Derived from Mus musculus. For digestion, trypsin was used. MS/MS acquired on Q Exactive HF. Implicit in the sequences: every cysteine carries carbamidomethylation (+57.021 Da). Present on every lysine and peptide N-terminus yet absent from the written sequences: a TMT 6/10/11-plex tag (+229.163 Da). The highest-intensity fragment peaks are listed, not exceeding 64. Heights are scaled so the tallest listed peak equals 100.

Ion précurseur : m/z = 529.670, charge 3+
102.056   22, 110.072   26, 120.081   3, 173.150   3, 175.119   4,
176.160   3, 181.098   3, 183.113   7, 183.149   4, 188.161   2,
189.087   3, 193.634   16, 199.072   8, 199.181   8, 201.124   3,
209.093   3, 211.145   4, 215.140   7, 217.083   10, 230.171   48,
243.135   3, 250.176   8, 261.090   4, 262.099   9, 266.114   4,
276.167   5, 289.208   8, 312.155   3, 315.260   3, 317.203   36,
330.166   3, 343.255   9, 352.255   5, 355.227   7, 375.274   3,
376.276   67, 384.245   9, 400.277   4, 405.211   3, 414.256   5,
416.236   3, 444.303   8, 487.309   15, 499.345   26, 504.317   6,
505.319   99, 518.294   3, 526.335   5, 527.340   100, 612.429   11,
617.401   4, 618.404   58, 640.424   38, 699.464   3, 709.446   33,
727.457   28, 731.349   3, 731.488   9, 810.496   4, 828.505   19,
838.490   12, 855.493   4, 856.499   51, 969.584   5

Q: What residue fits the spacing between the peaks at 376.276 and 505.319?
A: The separation is 129.043, consistent with glutamate (E) at residue mass 129.043.

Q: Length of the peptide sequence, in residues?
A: It has 10 residues.

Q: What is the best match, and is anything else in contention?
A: SPIISEIIEK (prob. 0.90)

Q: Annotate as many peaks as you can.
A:
376.276,y1
505.319,y2
618.404,y3
731.488,y4
317.203,b1
414.256,b2
527.340,b3
640.424,b4
727.457,b5
856.499,b6
969.584,b7
487.309,y2-18
709.446,b5-18
838.490,b6-18
289.208,a1
499.345,a3
612.429,a4
699.464,a5
828.505,a6
183.113,int IS-18
183.149,int PI-28
189.087,int SE-28
199.072,int SE-18
201.124,int IS
211.145,int PI
215.140,int EI-28
217.083,int SE
243.135,int EI
312.155,int ISE-18
330.166,int ISE
102.056,Imm-E
230.171,intact tag

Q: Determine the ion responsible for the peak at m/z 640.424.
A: m/z 640.424: b4, the first 4 residues (SPII), charge 1+.